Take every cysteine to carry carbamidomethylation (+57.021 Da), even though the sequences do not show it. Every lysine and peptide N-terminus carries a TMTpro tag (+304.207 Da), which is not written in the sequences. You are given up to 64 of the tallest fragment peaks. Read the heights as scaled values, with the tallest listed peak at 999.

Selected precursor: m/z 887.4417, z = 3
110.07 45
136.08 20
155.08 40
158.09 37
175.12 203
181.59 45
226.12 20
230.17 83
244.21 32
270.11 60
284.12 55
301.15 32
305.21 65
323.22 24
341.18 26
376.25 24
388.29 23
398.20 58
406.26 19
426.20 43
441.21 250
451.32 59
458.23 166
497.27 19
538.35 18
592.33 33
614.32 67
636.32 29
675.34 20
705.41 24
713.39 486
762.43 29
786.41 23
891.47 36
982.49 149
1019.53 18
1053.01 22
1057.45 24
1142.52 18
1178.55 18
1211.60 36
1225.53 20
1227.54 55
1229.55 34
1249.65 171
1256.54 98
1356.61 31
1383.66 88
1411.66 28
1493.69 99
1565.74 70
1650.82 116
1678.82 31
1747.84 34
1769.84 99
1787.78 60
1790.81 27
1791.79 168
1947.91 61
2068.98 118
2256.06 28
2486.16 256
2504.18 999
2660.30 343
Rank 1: TGELGEAGPSGEPGIPGDVGVPGER plus a sodium ion in place of a proton (+21.982 Da), site not determined, 90%
Source protein: Collagen, type IX, alpha 3 (Col9a3, A2ACT7) | Residues: 350-374 | Neutral mass: 2659.303 Da
Peak labels:
m/z 155.08: int. GP
m/z 158.09: y1-NH3
m/z 175.12: y1
m/z 226.12: int. AGP
m/z 270.11: int. PGD
m/z 284.12: int. PGE
m/z 305.21: tag ion
m/z 406.26: b1
m/z 426.20: int. PGDVG
m/z 441.21: y4-NH3
m/z 458.23: y4
m/z 592.33: b3
m/z 614.32: y6
m/z 705.41: b4
m/z 713.39: y7
m/z 762.43: b5
m/z 891.47: b6
m/z 982.49: y10
m/z 1019.53: b8
m/z 1249.65: y13
m/z 1383.66: a12
m/z 1411.66: b12
m/z 1565.74: b14
m/z 1650.82: a15
m/z 1678.82: b15
m/z 1769.84: y19
m/z 1947.91: b18
m/z 2068.98: y22
m/z 2660.30: precursor

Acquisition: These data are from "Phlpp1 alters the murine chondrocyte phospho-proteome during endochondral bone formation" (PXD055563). Derived from Mus musculus. Conditions of this sample: material: chondrocytes; extract: total protein (unenriched); fraction: 10. The peptides result from digestion with trypsin. Instrument: Orbitrap Fusion Lumos.